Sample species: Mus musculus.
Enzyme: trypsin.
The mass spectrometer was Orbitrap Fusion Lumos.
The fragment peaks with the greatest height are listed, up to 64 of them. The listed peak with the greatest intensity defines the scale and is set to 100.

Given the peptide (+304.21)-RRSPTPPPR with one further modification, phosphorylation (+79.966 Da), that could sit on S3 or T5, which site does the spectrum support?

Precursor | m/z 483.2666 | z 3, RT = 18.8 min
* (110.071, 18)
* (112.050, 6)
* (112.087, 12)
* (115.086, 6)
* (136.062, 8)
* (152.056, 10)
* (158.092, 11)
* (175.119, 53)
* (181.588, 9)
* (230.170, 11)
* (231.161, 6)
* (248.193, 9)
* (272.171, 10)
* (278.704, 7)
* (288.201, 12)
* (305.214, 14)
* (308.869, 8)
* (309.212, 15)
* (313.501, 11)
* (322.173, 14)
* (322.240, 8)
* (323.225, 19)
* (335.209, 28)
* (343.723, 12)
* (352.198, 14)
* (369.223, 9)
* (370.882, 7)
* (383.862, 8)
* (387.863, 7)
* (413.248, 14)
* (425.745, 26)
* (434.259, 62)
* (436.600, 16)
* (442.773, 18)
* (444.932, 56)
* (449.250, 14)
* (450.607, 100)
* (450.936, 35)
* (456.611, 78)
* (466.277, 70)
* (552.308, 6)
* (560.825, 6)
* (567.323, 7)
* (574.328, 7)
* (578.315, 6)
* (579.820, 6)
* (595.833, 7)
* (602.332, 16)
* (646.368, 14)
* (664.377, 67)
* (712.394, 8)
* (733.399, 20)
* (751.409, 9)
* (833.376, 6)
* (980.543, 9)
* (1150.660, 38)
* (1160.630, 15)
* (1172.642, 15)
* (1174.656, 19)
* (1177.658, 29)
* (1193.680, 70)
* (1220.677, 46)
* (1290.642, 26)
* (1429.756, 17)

Judged by y5 at 567.323 and y6 at 664.377, the fit is to S3 and not to T5. S3 carries the modification: (+304.21)-RRS(+79.97)PTPPPR.

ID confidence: 0.99
Matched peaks:
ion	m/z
immonium R-17	112.09
y1-17	158.09
y1	175.12
b1(2+)	231.16
y2	272.17
whole tag	305.21
b2(2+)	309.21
b3-98(2+)	343.72
y3-17	352.20
y3	369.22
b5-98(2+)	442.77
y4-17	449.25
precursor-98(3+)	450.61
y4	466.28
y5	567.32
y6-18	646.37
y6	664.38
y7-98	733.40